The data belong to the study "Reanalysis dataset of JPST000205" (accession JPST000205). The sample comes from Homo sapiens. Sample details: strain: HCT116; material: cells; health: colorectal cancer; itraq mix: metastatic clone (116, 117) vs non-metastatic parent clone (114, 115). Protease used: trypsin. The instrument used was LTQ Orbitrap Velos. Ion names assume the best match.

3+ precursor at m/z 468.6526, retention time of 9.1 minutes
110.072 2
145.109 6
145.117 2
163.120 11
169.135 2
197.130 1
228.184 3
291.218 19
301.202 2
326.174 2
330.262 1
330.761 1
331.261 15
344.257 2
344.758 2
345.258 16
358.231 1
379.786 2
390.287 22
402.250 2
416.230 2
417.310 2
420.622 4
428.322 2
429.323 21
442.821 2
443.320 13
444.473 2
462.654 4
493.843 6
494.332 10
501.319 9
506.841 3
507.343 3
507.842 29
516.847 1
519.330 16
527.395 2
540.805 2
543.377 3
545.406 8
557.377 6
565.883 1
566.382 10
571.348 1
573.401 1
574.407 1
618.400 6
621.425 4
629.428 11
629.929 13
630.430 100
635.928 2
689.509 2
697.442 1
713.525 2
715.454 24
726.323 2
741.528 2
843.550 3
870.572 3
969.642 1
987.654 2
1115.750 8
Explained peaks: 291.218 is y1 | 390.287 is y2 | 519.330 is y3 | 618.400 is y4 | 715.454 is y5 | 358.231 is y5 2+ | 987.654 is y6 | 494.332 is y6 2+ | 417.310 is b1 | 689.509 is b2 | 345.258 is b2 2+ | 443.320 is b4 2+ | 507.842 is b5 2+ | 557.377 is b6 2+ | 501.319 is y3-H2O | 697.442 is y5-H2O | 969.642 is y6-H2O | 462.654 is p-H2O 3+ | 326.174 is int PVE
Ranked matches:
#1 [iTRAQ4plex]-K[iTRAQ4plex]K[iTRAQ4plex]PVEVK[iTRAQ4plex] [99%]
PTMs: an iTRAQ 4-plex tag on the N-terminus, an iTRAQ 4-plex tag on K1, an iTRAQ 4-plex tag on K2 and an iTRAQ 4-plex tag on K7 | Precursor error: +0.1 ppm | Explained intensity: 40% | Bond coverage: 6 of 6 | Precursor neutral mass: 1402.936 Da